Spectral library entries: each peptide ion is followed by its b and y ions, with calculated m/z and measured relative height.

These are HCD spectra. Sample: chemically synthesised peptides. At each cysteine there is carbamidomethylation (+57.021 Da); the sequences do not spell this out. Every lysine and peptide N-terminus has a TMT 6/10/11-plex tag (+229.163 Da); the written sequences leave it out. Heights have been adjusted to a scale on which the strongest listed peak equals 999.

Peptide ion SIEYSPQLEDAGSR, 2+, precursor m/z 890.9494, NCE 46
175.119	460	y1
262.151	60	y2
317.202	879	b1
319.172	90	y3
390.210	999	y4
430.286	350	b2
505.237	130	y5
559.329	799	b3
634.279	40	y6
722.392	290	b4
747.363	40	y7
809.424	250	b5
906.477	10	b6
972.474	60	y9
1034.536	30	b7
1059.506	20	y10
1222.570	20	y11

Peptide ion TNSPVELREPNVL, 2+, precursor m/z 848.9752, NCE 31
231.170	90	y2
331.218	420	b1
442.266	320	y4
445.261	360	b2
532.293	589	b3
563.825	350	b8++
628.346	929	b9++
629.346	90	b4
727.410	210	y6
728.414	340	b5
733.894	589	b11++
783.428	789	b12++
857.457	999	b6
969.536	130	y8
970.541	230	b7
1068.605	70	y9
1165.658	509	y10
1252.690	240	y11
1255.684	100	b9
1366.733	360	y12

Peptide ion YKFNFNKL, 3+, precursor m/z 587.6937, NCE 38
132.102	111	y1
245.184	111	y2++
375.749	444	b2++
393.234	333	b1
449.284	333	b3++
489.360	389	y2
506.305	999	b4++
579.839	333	b5++
603.403	555	y3
636.861	500	b6++
684.924	444	y7++
750.471	500	y4
864.514	389	y5
1011.582	500	y6

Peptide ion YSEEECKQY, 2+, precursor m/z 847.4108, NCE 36
393.234	819	b1
480.266	380	b2
609.308	639	b3
667.398	470	y3
692.845	470	b7++
738.351	809	b4
756.874	619	b8++
827.428	689	y4
867.393	919	b5
956.471	519	y5
1027.424	470	b6
1085.513	450	y6
1214.556	230	y7
1301.588	999	y8

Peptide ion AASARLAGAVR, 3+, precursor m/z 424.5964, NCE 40
175.119	999	y1
274.187	50	y2
301.207	170	b1
343.711	230	b5++
345.224	60	y3
371.738	30	y7++
372.244	250	b2
400.253	30	b6++
402.246	509	y4
407.256	40	y8++
435.772	30	b7++
450.772	70	y9++
459.276	450	b3
464.282	330	b8++
473.283	659	y5
499.801	480	b9++
530.314	210	b4
549.335	140	b10++
586.367	370	y6
927.557	10	b8
998.594	10	b9

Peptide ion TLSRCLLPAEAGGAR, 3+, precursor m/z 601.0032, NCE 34
175.119	420	y1
246.156	20	y2
303.178	20	y3
331.218	80	b1
344.221	360	b4++
360.199	70	y4
364.688	380	y8++
421.230	20	y9++
424.237	170	b5++
431.236	470	y5
444.302	70	b2
480.779	260	b6++
531.334	60	b3
537.321	609	b7++
560.279	150	y6
585.847	90	b8++
621.366	220	b9++
631.316	170	y7
635.838	20	y12++
679.354	40	y13++
685.887	559	b10++
687.435	10	b4
721.405	120	b11++
728.369	999	y8
735.896	100	y14++
749.916	150	b12++
778.427	330	b13++
813.945	150	b14++
841.453	130	y9
954.537	40	y10
1073.634	50	b7
1114.567	50	y11

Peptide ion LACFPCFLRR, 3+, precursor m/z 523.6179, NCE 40
175.119	649	y1
222.656	20	y3++
296.190	60	y4++
331.220	30	y2
343.254	300	b1
414.291	719	b2
424.732	180	y6++
444.304	40	y3
498.266	60	y7++
574.322	999	b3
578.281	60	y8++
591.373	40	y4
613.800	150	y9++
697.867	40	b9++
721.390	280	b4
751.403	60	y5
848.456	110	y6
995.524	20	y7
1125.542	10	b7
1155.555	10	y8
1226.592	10	y9
1238.626	20	b8

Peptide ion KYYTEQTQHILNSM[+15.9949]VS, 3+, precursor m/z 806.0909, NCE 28
205.118	133	y2
439.186	67	y4
636.355	67	b6++
666.313	67	y6
686.879	133	b7++
750.909	599	b8++
819.438	999	b9++
875.980	599	b10++
932.522	400	b11++
989.544	266	b12++
1033.060	133	b13++
1106.577	67	b14++

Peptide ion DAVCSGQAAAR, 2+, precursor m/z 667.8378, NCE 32
175.119	989	y1
345.197	999	b1
416.234	819	b2
515.303	769	b3
675.333	310	b4
819.387	250	b6
820.373	599	y8
919.441	659	y9
947.445	480	b7
990.479	979	y10
1018.482	460	b8
1089.520	410	b9
1160.557	689	b10

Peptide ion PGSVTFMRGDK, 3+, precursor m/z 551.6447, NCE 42
352.716	20	y4++
376.276	999	y1
384.244	60	b2
471.276	330	b3
491.303	70	y2
491.771	20	y6++
548.324	410	y3
553.305	40	b8++
570.345	330	b4
591.829	30	y8++
635.345	20	y9++
639.329	140	b10++
663.856	70	y10++
671.393	320	b5
704.425	30	y4
818.461	200	b6
949.501	40	b7
1083.582	30	y7
1326.704	50	y10

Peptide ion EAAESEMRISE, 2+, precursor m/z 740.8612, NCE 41
148.060	130	y1
235.092	380	y2
348.177	40	y3
359.213	999	b1
430.250	519	b2
501.287	589	b3
567.277	500	b8++
623.819	60	b9++
630.330	879	b4
635.318	919	y5
667.335	130	b10++
717.362	549	b5
764.361	70	y6
846.404	909	b6
851.393	440	y7
977.445	230	b7
980.435	100	y8
1051.472	170	y9
1122.510	410	y10

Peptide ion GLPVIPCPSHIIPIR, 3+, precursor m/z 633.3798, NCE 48
175.119	130	y1
287.192	220	b1
374.745	20	y6++
385.256	160	y3
400.276	999	b2
497.328	190	b3
498.340	140	y4
596.397	460	b4
611.424	100	y5
709.481	90	b5
748.483	30	y6
835.515	30	y7
932.568	80	y8
1092.598	10	y9
1189.651	40	y10